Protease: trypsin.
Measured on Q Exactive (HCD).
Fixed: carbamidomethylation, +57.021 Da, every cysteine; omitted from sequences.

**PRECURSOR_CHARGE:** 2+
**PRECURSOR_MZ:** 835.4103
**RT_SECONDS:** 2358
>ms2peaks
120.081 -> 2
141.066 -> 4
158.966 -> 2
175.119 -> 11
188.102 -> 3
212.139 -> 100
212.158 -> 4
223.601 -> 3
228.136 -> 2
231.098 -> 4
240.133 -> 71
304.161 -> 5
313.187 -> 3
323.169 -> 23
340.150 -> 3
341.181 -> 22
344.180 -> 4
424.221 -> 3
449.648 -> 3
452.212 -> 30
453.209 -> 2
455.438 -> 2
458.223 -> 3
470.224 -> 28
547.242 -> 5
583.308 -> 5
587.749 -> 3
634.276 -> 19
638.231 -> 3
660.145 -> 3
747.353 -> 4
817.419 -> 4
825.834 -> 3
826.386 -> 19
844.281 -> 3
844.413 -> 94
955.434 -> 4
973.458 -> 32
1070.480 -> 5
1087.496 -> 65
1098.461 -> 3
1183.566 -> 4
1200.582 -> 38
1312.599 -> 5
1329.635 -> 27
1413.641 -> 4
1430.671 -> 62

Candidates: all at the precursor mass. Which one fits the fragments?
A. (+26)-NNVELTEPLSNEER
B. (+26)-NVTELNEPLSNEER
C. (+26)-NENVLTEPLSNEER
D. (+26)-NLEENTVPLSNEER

Which one? B, (+26)-NVTELNEPLSNEER. In terms of matched b and y ions, the counts are 9 for A, 17 for B, 9 for C and 8 for D.

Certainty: probable, 90%
Ions assigned: a2+ at 212.139, y7+ at 844.413, b2+ at 240.133, y9+ at 1087.496, y12+ at 1430.671, y10+ at 1200.582, y8+ at 973.458, b4-H2O+ at 452.212, b4+ at 470.224, y11+ at 1329.635, b3-H2O+ at 323.169, b3+ at 341.181, y5+ at 634.276, b7+ at 826.386, y1+ at 175.119, y11-NH3+ at 1312.599, y4+ at 547.242, y2+ at 304.161, y9-NH3+ at 1070.480, b5+ at 583.308, b1+ at 141.066, int(TEL) at 344.180, int(TE) at 231.098, y12-NH3+ at 1413.641, y6+ at 747.353, y10-NH3+ at 1183.566, y8-H2O+ at 955.434, int(TELN) at 458.223, a3+ at 313.187